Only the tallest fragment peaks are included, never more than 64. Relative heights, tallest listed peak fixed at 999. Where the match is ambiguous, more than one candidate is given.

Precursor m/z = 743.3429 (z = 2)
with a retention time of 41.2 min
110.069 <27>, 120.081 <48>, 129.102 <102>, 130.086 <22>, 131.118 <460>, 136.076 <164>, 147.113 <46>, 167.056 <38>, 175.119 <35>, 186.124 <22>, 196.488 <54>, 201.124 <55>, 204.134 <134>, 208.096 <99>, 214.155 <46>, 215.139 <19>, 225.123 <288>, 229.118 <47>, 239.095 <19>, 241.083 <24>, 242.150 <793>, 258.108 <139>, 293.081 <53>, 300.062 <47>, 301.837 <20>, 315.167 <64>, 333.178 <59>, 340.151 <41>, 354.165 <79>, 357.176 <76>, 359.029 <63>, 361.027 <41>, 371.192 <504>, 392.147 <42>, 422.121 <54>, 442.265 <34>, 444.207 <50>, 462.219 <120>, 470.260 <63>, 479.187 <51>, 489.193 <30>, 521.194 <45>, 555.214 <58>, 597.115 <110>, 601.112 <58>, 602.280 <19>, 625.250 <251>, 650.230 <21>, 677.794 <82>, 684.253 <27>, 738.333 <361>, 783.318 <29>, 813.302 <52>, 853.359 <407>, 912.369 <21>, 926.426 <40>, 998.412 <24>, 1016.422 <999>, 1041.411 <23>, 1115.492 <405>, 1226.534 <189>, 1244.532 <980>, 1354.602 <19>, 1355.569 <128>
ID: LQEVYDLM(diox)EEGK
Estimated probability: 90%
Other contenders: none
Precursor error: +0.5 ppm
Intensity explained: 82%
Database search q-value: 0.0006
From protein: alcohol dehydrogenase (SMACR_02442, A0A8S8ZTK0)
Location: 331-342
Taxon: Sordaria macrospora
Precursor neutral mass: 1484.671 Da
Residues the ladder does not order: L1-Q2
Fragment annotation:
110.069 <27> none, 120.081 <48> none, 129.102 <102> y1-18, 130.086 <22> y1-17, 131.118 <460> none, 136.076 <164> Y immonium, 147.113 <46> y1, 167.056 <38> none, 175.119 <35> none, 186.124 <22> y2-18, 196.488 <54> none, 201.124 <55> int(EV-28), 204.134 <134> y2, 208.096 <99> none, 214.155 <46> a2, 215.139 <19> none, 225.123 <288> b2-17, 229.118 <47> int(EV), 239.095 <19> none, 241.083 <24> none, 242.150 <793> b2, 258.108 <139> int(QE), 293.081 <53> int(M(diox)E), 300.062 <47> none, 301.837 <20> none, 315.167 <64> y3-18, 333.178 <59> y3, 340.151 <41> none, 354.165 <79> b3-17, 357.176 <76> int(QEV), 359.029 <63> none, 361.027 <41> none, 371.192 <504> b3, 392.147 <42> int(DLM(diox)), 422.121 <54> int(M(diox)EE), 442.265 <34> a4, 444.207 <50> y4-18, 462.219 <120> y4, 470.260 <63> b4, 479.187 <51> none, 489.193 <30> none, 521.194 <45> int(DLM(diox)E), 555.214 <58> int(YDLM(diox)), 597.115 <110> none, 601.112 <58> none, 602.280 <19> none, 625.250 <251> y5, 650.230 <21> none, 677.794 <82> y11-18^2+, 684.253 <27> none, 738.333 <361> y6, 783.318 <29> none, 813.302 <52> none, 853.359 <407> y7, 912.369 <21> none, 926.426 <40> none, 998.412 <24> y8-18, 1016.422 <999> y8, 1041.411 <23> none, 1115.492 <405> y9, 1226.534 <189> y10-18, 1244.532 <980> y10, 1354.602 <19> none, 1355.569 <128> y11-17

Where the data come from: The sample analysed here came from Sordaria macrospora. Proteins were subjected to digestion with trypsin.